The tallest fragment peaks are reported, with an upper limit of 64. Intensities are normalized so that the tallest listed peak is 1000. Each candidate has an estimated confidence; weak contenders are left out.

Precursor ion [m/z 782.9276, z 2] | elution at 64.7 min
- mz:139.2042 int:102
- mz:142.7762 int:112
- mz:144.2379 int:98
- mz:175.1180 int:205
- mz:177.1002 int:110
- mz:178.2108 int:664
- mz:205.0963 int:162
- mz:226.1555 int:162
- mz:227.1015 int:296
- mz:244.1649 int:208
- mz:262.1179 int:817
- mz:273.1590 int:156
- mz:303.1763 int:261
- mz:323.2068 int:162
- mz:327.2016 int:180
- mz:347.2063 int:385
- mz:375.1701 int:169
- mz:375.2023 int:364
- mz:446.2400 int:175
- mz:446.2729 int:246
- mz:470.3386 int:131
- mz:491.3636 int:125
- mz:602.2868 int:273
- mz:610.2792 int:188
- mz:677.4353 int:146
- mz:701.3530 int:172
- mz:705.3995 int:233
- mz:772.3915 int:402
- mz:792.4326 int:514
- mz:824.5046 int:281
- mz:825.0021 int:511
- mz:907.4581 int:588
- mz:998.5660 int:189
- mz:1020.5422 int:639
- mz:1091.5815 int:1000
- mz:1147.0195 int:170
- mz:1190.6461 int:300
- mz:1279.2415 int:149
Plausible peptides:
  FGGLVALDSVNFGIR, very high
Share of listed intensity explained: 50% | Taxon: Mycolicibacterium smegmatis | Neutral mass: 1563.841 Da | Stretches of unproven order: F1-G2, V10-I14
Assignments: 175.1180 -> y1; 177.1002 -> a2; 205.0963 -> b2; 262.1179 -> b3; 327.2016 -> int GGLV; 347.2063 -> a4; 375.2023 -> b4; 705.3995 -> y6; 792.4326 -> y7; 907.4581 -> y8; 1020.5422 -> y9; 1091.5815 -> y10; 1190.6461 -> y11

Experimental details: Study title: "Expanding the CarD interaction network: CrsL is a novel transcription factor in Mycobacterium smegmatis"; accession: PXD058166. The sample was taken from Mycolicibacterium smegmatis. Recorded for this sample: material: cells; genotype: wild type (untagged); time: stationary phase (24 h); medium: Middlebrook 7H9 with 0.2% glycerol and 0.05% Tween 80; extract: anti-FLAG immunoprecipitation eluate. Enzyme used for proteolysis: trypsin. Acquired on Orbitrap Fusion Lumos with HCD.